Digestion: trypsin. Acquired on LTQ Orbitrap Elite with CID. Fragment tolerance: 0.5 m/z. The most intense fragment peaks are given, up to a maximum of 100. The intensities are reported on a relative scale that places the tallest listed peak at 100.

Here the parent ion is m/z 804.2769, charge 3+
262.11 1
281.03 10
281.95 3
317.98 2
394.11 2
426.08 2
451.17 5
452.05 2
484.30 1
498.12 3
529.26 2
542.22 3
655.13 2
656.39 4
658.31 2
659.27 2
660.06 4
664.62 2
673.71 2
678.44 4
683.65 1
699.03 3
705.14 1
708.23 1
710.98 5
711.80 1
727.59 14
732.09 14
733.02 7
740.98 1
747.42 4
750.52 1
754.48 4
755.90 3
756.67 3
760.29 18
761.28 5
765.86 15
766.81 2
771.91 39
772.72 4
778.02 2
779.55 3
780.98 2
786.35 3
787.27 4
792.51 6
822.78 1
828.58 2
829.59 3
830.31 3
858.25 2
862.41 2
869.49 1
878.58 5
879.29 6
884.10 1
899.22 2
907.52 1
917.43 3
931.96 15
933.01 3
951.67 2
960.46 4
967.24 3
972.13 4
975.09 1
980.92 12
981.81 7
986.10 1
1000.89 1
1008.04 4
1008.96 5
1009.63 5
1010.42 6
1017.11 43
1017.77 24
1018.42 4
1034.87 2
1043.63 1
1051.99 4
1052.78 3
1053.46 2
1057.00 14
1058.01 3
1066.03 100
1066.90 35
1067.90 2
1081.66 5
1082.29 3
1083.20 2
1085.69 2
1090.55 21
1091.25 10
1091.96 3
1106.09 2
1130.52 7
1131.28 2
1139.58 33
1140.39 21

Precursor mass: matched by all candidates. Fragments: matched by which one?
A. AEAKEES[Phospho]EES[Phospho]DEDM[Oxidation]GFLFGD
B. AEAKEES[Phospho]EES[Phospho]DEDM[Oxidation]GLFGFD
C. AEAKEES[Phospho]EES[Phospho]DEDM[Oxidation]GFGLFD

C.

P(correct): 0.99
Explained peaks:
- y2 +FD, 281.03
- y4 +GL, 451.17
- y8, 917.43
- b6, 658.31
- b16++, 980.92
- b18++ +GL, 1066.03
- b19++ +F, 1139.58
- b12-H3PO4++, 699.03
- b15-H3PO4++, 858.25
- b16-H3PO4++, 931.96
- b17-H3PO4++, 960.46
- b18-H3PO4++, 1017.11
- b19-H3PO4++, 1090.55
- y18-H3PO4++ or b18-H2O++, 1057.00
- prec-H3PO4+++, 771.91